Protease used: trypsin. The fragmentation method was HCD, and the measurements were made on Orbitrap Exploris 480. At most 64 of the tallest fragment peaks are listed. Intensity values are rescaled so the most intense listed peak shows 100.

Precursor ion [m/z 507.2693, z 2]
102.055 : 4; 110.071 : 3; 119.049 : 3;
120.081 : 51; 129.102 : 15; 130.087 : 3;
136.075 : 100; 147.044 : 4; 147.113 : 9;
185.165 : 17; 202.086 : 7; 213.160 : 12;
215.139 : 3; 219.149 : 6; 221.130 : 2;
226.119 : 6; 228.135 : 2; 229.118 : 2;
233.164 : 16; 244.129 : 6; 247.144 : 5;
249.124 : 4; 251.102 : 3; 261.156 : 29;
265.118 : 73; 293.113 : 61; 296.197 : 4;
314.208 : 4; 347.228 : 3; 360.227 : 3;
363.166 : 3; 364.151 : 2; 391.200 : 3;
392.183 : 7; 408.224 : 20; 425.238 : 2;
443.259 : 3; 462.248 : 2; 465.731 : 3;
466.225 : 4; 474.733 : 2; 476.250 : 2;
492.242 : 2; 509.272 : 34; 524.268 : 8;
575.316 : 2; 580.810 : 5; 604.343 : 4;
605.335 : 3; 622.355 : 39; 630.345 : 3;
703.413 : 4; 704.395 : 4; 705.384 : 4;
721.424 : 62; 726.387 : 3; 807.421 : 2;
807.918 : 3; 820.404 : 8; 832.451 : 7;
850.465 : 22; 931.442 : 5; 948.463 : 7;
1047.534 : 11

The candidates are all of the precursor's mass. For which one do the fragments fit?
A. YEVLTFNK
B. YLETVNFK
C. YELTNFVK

Result: A, YEVLTFNK.

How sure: firm, 99%
Fragment annotation: 102.06 [E immonium], 120.08 [F immonium], 129.10 [y_1-H2O], 130.09 [y_1-NH3], 136.08 [Y immonium], 147.11 [y_1], 185.17 [int VL-CO], 213.16 [int VL], 215.14 [int LT], 221.13 [int TF-CO], 229.12 [int EV], 244.13 [y_2-NH3], 249.12 [int TF], 261.16 [y_2], 265.12 [a_2], 293.11 [b_2], 296.20 [int VLT-H2O], 314.21 [int VLT], 363.17 [int TFN], 391.20 [y_3-NH3], 392.18 [b_3], 408.22 [y_3], 476.25 [int LTFN], 492.24 [y_4-NH3], 509.27 [y_4], 604.34 [y_5-H2O], 605.34 [y_5-NH3], 622.36 [y_5], 703.41 [y_6-H2O], 704.40 [y_6-NH3], 721.42 [y_6], 832.45 [y_7-H2O], 850.47 [y_7]